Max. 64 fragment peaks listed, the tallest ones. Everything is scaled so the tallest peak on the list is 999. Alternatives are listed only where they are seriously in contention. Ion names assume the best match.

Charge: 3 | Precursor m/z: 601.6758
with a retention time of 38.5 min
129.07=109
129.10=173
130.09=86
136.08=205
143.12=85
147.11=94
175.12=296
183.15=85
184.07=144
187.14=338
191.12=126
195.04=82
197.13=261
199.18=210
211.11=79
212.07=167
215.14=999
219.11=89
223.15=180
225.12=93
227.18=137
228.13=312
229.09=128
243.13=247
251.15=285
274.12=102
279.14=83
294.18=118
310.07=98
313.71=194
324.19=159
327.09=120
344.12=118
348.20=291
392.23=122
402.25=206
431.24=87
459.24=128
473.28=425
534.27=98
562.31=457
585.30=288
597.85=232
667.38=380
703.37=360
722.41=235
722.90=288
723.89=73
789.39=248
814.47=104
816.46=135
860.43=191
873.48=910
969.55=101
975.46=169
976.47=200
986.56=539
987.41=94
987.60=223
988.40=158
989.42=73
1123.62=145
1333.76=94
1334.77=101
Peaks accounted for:
mz,ion
175.12,y1+ +R
402.25,y4+ +GGL
473.28,y5+ +A
703.37,y7+ +TE
816.46,y8+ +I
873.48,y9+ +G
986.56,y10+ +L
1123.62,y11+ +H
562.31,y11++
1333.76,y13+ +PL
667.38,y13++
243.13,b2+ +EI
585.30,y6-NH3+
722.41,y14-H2O++
722.90,y14-NH3++
225.12,b2-H2O+
324.19,b3-H2O+
969.55,b9-H2O+
215.14,a2+
129.07,internal AG
223.15,internal LH-CO
228.13,internal VQ
251.15,internal LH
348.20,internal PLH
1334.77,y13+ M+1
Assignment: EIVQPLHLGITEAGGLR
How sure: high, 99%
Modifications: none | Molecular formula: C80H135N23O24 | Matched intensity: 58% | Bond coverage: 10 of 16 | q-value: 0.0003 | Neutral mass: 1802.006 Da
Likely co-fragmented peptide: NNDAGFGSFFK, 2+, precursor 602.27. Ions: y1+ 147.11, b2+ 229.09, y2+ 294.18, b3+ 344.12, y7+ 789.39, y8+ 860.43, y9+ 975.46

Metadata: Digested with trypsin. MS/MS acquired on Q Exactive.